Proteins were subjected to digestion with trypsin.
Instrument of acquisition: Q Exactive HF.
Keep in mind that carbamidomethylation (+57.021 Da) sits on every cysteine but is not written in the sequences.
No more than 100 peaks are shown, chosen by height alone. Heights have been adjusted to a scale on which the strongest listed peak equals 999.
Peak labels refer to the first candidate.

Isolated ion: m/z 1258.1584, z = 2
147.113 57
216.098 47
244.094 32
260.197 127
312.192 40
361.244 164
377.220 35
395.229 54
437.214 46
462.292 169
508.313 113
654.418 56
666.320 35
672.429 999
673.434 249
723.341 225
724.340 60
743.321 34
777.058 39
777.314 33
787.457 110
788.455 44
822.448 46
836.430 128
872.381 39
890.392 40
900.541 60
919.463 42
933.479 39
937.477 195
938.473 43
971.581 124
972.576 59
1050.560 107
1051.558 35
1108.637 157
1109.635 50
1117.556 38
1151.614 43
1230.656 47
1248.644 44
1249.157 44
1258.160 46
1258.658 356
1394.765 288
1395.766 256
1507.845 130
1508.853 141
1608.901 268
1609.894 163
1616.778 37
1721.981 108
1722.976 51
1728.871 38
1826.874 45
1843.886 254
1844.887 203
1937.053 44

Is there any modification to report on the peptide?
No, none.

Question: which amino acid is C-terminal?
Residue: lysine (K).

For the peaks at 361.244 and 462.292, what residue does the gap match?
Gap 101.048: threonine (T), residue mass 101.048.

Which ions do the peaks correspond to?
147.113 → y1 +K
260.197 → y2 +L
361.244 → y3 +T
462.292 → y4 +T
672.429 → y6 +PL
787.457 → y7 +D
900.541 → y8 +L
971.581 → y9 +A
1108.637 → y10 +H
1394.765 → y13 +GTQ
1507.845 → y14 +L
1608.901 → y15 +T
1721.981 → y16 +L
1728.871 → b16
1843.886 → b17 +D
654.418 → y6-H2O
890.392 → b8-NH3
1258.160 → parent²⁺
216.098 → int(TN)
244.094 → int(NE)
312.192 → int(PLT)
437.214 → int(HALD)
673.434 → y6 isotope
788.455 → y7 isotope
972.576 → y9 isotope
1109.635 → y10 isotope
1395.766 → y13 isotope
1508.853 → y14 isotope
1609.894 → y15 isotope
1722.976 → y16 isotope
1844.887 → b17 isotope

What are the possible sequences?
1) FSTNENTLTLGTQHALDPLTTLK | very high, 99%

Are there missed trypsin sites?
Count: 0.